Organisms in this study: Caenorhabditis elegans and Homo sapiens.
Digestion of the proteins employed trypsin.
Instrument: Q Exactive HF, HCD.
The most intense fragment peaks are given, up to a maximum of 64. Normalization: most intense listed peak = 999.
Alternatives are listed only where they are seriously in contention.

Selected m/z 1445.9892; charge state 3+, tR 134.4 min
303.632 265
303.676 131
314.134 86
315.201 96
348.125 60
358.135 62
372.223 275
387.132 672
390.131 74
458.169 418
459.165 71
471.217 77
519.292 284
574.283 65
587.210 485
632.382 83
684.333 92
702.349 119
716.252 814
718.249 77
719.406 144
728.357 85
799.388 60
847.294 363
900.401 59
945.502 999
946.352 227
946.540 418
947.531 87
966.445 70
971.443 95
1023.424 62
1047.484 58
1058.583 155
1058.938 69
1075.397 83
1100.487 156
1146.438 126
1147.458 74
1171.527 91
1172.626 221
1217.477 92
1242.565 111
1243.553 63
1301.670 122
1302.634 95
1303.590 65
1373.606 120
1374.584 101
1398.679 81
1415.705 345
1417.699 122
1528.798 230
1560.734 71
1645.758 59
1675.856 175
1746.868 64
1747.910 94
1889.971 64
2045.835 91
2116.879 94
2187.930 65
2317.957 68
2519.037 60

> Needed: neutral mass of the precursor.
From (m/z − 1.00728) × 3 we get 4334.946 Da.

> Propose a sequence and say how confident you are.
{"(-17.03)-QQM(+15.99)AEEMVEAAGEDERELAAEMAAAFLNENLPESIFGAPK": "99%"}

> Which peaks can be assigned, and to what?
int PES at 314.134, y3 at 315.201, int NEN at 358.135, y4 at 372.223, b3 at 387.132, int EEM at 390.131, b4 at 458.169, int LNEN at 471.217, y5 at 519.292, int PESIF at 574.283, b5 at 587.210, y6 at 632.382, b6 at 716.252, y7 at 719.406, b7 at 847.294, y9 at 945.502, b8 at 946.352, b18++ at 1023.424, y10 at 1058.583, b19++ at 1058.938, b9 at 1075.397, b10 at 1146.438, y11 at 1172.626, b11 at 1217.477, y12 at 1301.670, y13-NH3 at 1398.679, y13 at 1415.705, y14 at 1528.798, y15 at 1675.856, b18 at 2045.835, b19 at 2116.879, b20 at 2187.930, b23 at 2519.037

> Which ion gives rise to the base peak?
That peak, m/z 945.502, is y9: the last 9 residues (PESIFGAPK), charge 1+.

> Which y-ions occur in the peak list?
y3, y4, y5, y6, y7, y9, y10, y11, y12, y13, y14 and y15.

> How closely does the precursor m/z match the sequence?
-4.6 ppm, based on a calculated m/z of 1445.9959.

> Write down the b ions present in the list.
b3, b4, b5, b6, b7, b8, b9, b10, b11, b18, b19, b20 and b23.